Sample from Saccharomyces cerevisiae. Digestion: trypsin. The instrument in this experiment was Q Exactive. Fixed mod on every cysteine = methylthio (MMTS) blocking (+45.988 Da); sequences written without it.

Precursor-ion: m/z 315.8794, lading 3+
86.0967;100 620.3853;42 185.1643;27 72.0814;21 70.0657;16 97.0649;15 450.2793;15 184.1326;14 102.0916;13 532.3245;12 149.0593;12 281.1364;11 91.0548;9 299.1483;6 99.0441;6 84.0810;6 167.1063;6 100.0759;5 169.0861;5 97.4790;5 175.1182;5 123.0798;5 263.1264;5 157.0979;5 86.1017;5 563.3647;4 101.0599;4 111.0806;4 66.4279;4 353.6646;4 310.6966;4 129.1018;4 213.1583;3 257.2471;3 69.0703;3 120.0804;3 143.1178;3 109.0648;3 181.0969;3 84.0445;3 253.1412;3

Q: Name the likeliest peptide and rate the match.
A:
* LVIGIFKR 0.99

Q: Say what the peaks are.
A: 175.1182 [y1], 450.2793 [y3], 563.3647 [y4], 620.3853 [y5], 310.6966 [y5^2+], 213.1583 [b2], 185.1643 [a2], 72.0814 [Imm-V], 84.0810 [Imm-K-17], 86.0967 [Imm-L/I], 120.0804 [Imm-F]

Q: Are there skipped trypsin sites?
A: After K7; 1 in total.

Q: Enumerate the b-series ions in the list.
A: b2.